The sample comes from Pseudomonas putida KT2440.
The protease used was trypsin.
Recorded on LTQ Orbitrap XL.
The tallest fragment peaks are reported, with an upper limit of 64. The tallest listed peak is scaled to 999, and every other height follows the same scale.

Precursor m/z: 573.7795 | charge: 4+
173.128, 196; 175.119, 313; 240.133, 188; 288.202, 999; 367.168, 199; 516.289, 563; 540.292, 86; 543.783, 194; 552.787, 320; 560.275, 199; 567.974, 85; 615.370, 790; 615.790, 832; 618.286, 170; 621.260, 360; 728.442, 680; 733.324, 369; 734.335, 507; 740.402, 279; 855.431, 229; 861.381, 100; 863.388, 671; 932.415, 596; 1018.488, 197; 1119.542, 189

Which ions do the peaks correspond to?
288.202 y2+, 615.790 y10-NH3++, 932.415 b8+, 733.324 b6+, 175.119 y1+, 740.402 y6+, 855.431 y7+, 367.168 b6++, 560.275 y9++, 1018.488 y8+, 1119.542 y9+, 861.381 b7+, 540.292 y4+

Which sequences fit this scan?
- FREANDQAIQTYDSLHDLR | very high, 99%

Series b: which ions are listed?
b6, b7 and b8.

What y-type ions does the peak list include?
y1, y2, y4, y6, y7, y8 and y9.

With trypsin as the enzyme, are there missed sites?
No cut occurred after R2, so the count is 1.

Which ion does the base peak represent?
Peak m/z 288.202 -> y2+: the last 2 residues (LR), charge 1+.